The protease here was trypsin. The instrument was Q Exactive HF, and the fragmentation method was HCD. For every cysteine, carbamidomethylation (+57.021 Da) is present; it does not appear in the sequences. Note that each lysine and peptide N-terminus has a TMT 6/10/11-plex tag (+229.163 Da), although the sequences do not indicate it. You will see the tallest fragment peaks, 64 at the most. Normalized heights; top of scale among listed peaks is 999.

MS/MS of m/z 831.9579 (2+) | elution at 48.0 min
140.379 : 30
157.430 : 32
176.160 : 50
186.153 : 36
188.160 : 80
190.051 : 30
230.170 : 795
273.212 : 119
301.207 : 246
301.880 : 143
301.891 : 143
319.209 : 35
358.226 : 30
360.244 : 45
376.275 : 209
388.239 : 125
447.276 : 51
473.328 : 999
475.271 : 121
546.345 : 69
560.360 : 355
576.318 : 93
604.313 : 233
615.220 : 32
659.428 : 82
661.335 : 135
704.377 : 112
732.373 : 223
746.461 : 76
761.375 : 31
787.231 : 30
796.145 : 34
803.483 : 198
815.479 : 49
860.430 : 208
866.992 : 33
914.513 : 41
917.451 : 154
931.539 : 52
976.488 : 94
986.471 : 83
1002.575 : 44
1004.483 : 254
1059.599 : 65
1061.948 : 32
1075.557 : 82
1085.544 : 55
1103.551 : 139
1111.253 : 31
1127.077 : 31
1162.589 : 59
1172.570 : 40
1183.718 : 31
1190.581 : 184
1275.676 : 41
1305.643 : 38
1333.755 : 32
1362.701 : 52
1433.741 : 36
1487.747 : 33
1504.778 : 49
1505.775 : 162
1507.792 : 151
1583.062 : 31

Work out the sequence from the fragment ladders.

Precursor record: m/z 831.9579 | charge 2+ | neutral mass 1661.901 Da.

y series, reading in from the C-terminus, initial value water plus a proton (19.018):
y1 376.275: +357.257 = K(+229.16)
y2 473.328: +97.053 = P
y3 560.360: +87.032 = S
y4 659.428: +99.068 = V
y5 746.461: +87.033 = S
y6 803.483: +57.022 = G
y7 931.539: +128.056 = Q
y8 1002.575: +71.036 = A
y9 1059.599: +57.024 = G
y11 1275.676: +216.077 = possibly D + T, or E + S (order not shown)
y12 1362.701: +87.025 = S
The last y ion falls 300.21 short of MH+, which corresponds to A with the terminal +229.16

b series, read from the N-terminus, beginning at a proton (1.007):
b1 301.207: +300.200 = A with the terminal +229.16
b2 388.239: +87.032 = S
b3 475.271: +87.032 = S
b4 604.313: +129.042 = E
b5 661.335: +57.022 = G
b6 732.373: +71.038 = A
b7 860.430: +128.057 = Q
b8 917.451: +57.021 = G
b9 1004.483: +87.032 = S
b10 1103.551: +99.068 = V
b11 1190.581: +87.030 = S
Remaining mass between the last b ion and MH+ - H2O: 454.32 = possibly K(+229.16) + P (order not shown)

Peptide match ASSEGAQGSVSPK; calc. mass 1661.899 Da.

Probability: 0.99
Peak annotations:
mz,ion
230.170,cleaved tag
273.212,a1
301.207,b1
360.244,a2
376.275,y1
388.239,b2
447.276,a3
473.328,y2
475.271,b3
560.360,y3
576.318,a4
604.313,b4
659.428,y4
661.335,b5
704.377,a6
732.373,b6
746.461,y5
803.483,y6
860.430,b7
914.513,y7-NH3
917.451,b8
931.539,y7
976.488,a9
986.471,b9-H2O
1002.575,y8
1004.483,b9
1059.599,y9
1075.557,a10
1085.544,b10-H2O
1103.551,b10
1162.589,a11
1172.570,b11-H2O
1190.581,b11
1275.676,y11
1362.701,y12